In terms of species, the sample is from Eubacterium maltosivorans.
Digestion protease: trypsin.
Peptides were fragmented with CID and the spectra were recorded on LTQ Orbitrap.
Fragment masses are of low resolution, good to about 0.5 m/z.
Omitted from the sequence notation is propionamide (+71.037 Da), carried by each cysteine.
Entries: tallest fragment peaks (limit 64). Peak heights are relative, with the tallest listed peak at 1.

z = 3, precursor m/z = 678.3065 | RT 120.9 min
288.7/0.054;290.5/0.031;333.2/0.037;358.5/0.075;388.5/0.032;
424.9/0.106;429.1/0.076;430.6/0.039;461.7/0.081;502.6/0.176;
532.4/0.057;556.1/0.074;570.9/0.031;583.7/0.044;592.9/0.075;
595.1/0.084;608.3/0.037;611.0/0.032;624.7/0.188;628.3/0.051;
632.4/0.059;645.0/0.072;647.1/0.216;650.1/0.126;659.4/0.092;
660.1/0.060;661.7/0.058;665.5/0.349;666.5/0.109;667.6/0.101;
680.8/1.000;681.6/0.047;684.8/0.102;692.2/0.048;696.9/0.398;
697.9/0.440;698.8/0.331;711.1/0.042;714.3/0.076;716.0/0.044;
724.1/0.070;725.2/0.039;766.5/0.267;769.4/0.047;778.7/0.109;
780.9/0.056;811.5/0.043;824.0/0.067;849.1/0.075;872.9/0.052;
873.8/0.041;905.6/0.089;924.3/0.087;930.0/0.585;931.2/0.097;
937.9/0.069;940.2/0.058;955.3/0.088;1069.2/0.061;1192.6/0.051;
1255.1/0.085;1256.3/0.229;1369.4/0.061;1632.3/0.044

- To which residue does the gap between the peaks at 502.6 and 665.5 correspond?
  The distance between the peaks is 162.9, which fits the residue mass of tyrosine (Y), 163.1.

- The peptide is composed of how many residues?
  Number of residues: 16.

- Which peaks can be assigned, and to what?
  502.6 y4 | 665.5 y5 | 778.7 y6 | 811.5 b6 | 592.9 b9^2 | 628.3 b10^2 | 684.8 b11^2 | 766.5 b12^2 | 824.0 b13^2 | 930.0 b15^2 | 711.1 y12-H2O^2 | 666.5 y5+i

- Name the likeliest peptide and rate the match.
  * MWNYESEEDALYDVLR - 0.99

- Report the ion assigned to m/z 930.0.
  Ion: b15^2. m/z: 930.0. Corresponds to the first 15 residues (MWNYESEEDALYDVL), charge 2+.

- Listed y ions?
  y4, y5 and y6.

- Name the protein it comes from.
  Glu/Leu/Phe/Val dehydrogenase (CPZ25_019405, A0A4P9CF56), residues 45 to 60.